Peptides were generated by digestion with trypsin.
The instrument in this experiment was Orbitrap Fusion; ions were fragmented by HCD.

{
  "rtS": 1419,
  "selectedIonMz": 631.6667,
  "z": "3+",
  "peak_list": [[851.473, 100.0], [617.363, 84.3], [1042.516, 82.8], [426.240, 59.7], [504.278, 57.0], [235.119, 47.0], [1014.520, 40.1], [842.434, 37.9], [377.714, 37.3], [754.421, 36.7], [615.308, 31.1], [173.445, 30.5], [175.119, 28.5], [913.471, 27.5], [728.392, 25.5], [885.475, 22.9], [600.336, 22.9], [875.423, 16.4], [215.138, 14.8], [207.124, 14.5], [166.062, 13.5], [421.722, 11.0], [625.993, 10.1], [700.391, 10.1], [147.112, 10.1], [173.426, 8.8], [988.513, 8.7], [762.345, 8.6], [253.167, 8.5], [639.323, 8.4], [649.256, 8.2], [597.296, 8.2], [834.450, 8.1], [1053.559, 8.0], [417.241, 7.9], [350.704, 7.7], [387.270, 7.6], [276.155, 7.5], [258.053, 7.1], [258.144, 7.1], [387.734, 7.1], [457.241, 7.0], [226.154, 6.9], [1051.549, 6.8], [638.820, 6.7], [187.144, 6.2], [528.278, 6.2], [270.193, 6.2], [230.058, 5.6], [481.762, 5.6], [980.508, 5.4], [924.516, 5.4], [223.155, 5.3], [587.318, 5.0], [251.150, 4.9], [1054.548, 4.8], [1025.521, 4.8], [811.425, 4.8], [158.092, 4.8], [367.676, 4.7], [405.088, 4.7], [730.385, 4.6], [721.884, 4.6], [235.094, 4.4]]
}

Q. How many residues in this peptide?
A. Residue count: 16.

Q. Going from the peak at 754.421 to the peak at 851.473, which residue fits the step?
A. The gap comes to 97.052. The residue that fits is proline (P), residue mass 97.053.

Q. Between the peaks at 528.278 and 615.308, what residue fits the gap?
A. Observed 87.030, residue mass 87.032, matched to serine (S).

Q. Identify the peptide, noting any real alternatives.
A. LREESINAEPHISIER
How sure: very strong, 99%

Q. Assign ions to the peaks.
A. 175.119 is y1, 417.241 is y3, 504.278 is y4, 617.363 is y5, 754.421 is y6, 377.714 is y6++, 851.473 is y7, 426.240 is y7++, 980.508 is y8, 1051.549 is y9, 270.193 is b2, 528.278 is b4, 615.308 is b5, 728.392 is b6, 842.434 is b7, 421.722 is b7++, 913.471 is b8, 457.241 is b8++, 1042.516 is b9, 638.820 is b11++, 158.092 is y1-NH3, 600.336 is y5-NH3, 834.450 is y7-NH3, 481.762 is y8-H2O++, 253.167 is b2-NH3, 597.296 is b5-H2O, 587.318 is a5, 885.475 is a8, 1014.520 is a9, 625.993 is parent-NH3+++, 207.124 is internal PH-CO, 223.155 is internal HI-CO, 235.119 is internal PH, 251.150 is internal HI, 639.323 is b11++ isotope

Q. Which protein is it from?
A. Trans-4-hydroxy-L-proline dehydratase (pflD, A0A031WDE4), residues 12 to 27 (not unique: other genes encoding it, 3).

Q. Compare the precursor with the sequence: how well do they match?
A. The calculated m/z equals 631.6657; accordingly, the error equals +1.6 ppm.

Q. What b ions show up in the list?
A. b2, b4, b5, b6, b7, b8, b9 and b11.